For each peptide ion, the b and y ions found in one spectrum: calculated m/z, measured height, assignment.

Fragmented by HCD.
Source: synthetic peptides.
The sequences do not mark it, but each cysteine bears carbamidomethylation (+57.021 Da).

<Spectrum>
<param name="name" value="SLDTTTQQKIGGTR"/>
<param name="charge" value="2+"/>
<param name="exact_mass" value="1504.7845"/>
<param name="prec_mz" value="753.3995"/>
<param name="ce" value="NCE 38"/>
<m_z>1305.68 1190.65 1173.61 1116.59 1089.60 988.55 887.51 759.45 653.34 631.39 595.83 545.30 518.25 503.29 494.78 417.20 390.21 333.19 316.15 276.17 201.12 175.12</m_z>
<i>35 29 6 3 47 83 55 65 12 57 19 10 3 71 13 18 100 10 47 3 58 27</i>
<assignment>"y12" "y11" "b11" "b10" "y10" "y9" "y8" "y7" "y12(2+)" "y6" "y11(2+)" "y10(2+)" "b5" "y5" "y9(2+)" "b4" "y4" "y3" "b3" "y2" "b2" "y1"</assignment>
</Spectrum>

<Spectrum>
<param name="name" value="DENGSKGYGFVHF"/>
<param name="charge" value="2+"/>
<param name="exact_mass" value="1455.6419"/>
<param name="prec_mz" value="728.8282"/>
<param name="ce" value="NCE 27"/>
<m_z>1154.51 1098.54 1055.44 1041.52 954.48 851.35 826.39 769.37 688.29 671.31 646.29 606.79 606.30 549.77 549.28 528.23 521.26 503.17 416.14 402.21 359.12 303.15 245.08 166.09</m_z>
<i>52 9 15 5 10 5 27 7 8 14 58 23 13 14 3 3 4 8 6 11 5 100 10 8</i>
<assignment>"b11" "y10" "b10" "y9" "y8" "b8" "y7" "y6" "b7" "y12(2+)" "b12(2+)" "y11(2+)" "y5" "y10(2+)" "y4" "b10(2+)" "y9(2+)" "b5" "b4" "y3" "b3" "y2" "b2" "y1"</assignment>
</Spectrum>

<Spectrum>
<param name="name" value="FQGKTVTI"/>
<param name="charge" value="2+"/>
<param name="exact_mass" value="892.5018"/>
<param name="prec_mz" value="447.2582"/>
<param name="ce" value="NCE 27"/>
<m_z>762.41 746.44 661.37 618.38 562.30 561.36 461.25 433.27 381.71 373.72 333.16 276.13 233.15 132.10</m_z>
<i>16 16 16 100 5 3 3 3 5 6 2 39 35 27</i>
<assignment>"b7" "y7" "b6" "y6" "b5" "y5" "b4" "y4" "b7(2+)" "y7(2+)" "b3" "b2" "y2" "y1"</assignment>
</Spectrum>

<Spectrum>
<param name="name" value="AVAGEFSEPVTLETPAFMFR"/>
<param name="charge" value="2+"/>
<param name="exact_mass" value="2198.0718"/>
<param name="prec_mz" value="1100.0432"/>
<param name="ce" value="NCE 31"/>
<m_z>1771.87 1624.80 1537.77 1408.73 1311.68 1212.61 1111.56 998.48 869.43 791.36 769.39 768.39 704.87 671.33 662.31 600.30 575.28 453.23 428.21 322.19 299.17 242.15 175.12 171.11</m_z>
<i>8 18 11 100 5 21 12 17 20 5 11 27 2 2 3 4 5 5 9 4 4 4 6 8</i>
<assignment>"y15" "y14" "y13" "y12" "y11" "y10" "y9" "y8" "y7" "b8" "y13(2+)" "y6" "y12(2+)" "y5" "b7" "y4" "b6" "y3" "b5" "y2" "b4" "b3" "y1" "b2"</assignment>
</Spectrum>

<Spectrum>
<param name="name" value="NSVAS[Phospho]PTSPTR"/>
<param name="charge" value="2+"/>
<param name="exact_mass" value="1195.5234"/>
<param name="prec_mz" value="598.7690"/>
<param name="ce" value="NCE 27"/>
<m_z>1022.42 995.46 896.39 825.35 658.35 561.30 498.23 460.25 448.70 373.22 372.19 301.15 202.08 175.12</m_z>
<i>5 25 98 35 100 10 27 19 6 32 11 74 49 23</i>
<assignment>"b10" "y9" "y8" "y7" "y6" "y5" "y9(2+)" "y4" "y8(2+)" "y3" "b4" "b3" "b2" "y1"</assignment>
</Spectrum>